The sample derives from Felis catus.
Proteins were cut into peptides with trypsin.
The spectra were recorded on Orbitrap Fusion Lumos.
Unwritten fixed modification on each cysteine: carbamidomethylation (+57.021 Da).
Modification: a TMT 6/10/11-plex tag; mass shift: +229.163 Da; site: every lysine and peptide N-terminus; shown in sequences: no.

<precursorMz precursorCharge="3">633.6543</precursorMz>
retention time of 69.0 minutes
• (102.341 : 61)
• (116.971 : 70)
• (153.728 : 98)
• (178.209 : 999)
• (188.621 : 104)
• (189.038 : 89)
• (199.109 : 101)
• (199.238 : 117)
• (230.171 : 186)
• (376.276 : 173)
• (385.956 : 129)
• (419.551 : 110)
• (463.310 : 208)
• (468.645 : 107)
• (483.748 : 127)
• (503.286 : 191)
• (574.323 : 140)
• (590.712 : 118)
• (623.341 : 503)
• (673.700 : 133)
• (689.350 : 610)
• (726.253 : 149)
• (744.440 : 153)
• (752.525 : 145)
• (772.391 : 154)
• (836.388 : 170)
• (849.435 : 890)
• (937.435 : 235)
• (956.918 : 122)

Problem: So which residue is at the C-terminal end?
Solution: It is lysine (K).

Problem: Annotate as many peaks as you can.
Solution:
m/z 376.276: y1
m/z 463.310: y2
m/z 623.341: y3
m/z 849.435: y5
m/z 503.286: b2
m/z 574.323: b3
m/z 689.350: b4
m/z 836.388: b5
m/z 937.435: b6
m/z 772.391: b5-CH4SO
m/z 230.171: intact tag

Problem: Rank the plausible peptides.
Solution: CLADM(+15.99)TLPECSK
Confidence in the match: 99%
Not ruled out: -

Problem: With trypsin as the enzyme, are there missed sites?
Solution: Zero missed sites.

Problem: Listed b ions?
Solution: b2, b3, b4, b5 and b6.

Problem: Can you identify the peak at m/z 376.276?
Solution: The identity of the m/z 376.276 peak is y1: the last residue (K), charge 1+.

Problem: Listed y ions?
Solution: y1, y2, y3 and y5.